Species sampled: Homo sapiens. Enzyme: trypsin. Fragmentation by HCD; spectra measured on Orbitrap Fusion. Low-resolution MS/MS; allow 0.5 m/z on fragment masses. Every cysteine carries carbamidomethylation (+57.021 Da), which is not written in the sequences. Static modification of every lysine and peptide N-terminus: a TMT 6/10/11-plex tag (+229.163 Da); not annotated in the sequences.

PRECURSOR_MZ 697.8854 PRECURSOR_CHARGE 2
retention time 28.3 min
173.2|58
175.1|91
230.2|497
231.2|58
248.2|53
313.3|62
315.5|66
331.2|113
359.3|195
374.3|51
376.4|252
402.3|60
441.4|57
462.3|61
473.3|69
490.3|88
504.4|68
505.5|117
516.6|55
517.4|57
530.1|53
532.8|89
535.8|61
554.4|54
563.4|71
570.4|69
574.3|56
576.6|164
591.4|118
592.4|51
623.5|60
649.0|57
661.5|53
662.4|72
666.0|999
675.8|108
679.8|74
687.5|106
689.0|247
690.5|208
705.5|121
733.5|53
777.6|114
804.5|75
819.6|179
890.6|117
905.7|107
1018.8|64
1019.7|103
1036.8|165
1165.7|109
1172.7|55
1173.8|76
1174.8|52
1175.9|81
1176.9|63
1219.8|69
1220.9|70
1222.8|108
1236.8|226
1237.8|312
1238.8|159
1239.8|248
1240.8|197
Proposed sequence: EMTVEAEK [almost certain, 99%]
Modifications: only the fixed ones | Calculated mass: 1393.7529 Da | Precursor error: +2.4 ppm | Intensity explained: 35% | Protein: Ankyrin repeat and IBR domain-containing protein 1 (ANKIB1, Q9P2G1) | Residues: 580-587 | Organism: Homo sapiens
Peak labels: a1 = 331.2; b1 = 359.3; y1 = 376.4; b2-NH3 = 473.3; b2 = 490.3; y2 = 505.5; a3 = 563.4; y3 = 576.6; b3 = 591.4; b3 13C = 592.4; y4-H2O = 687.5; prec-H2O 2+ = 689.0; b4 = 690.5; y4 = 705.5; y5 = 804.5; b5 = 819.6; b6 = 890.6; y6 = 905.7; y7-H2O = 1018.8; b7 = 1019.7; y7 = 1036.8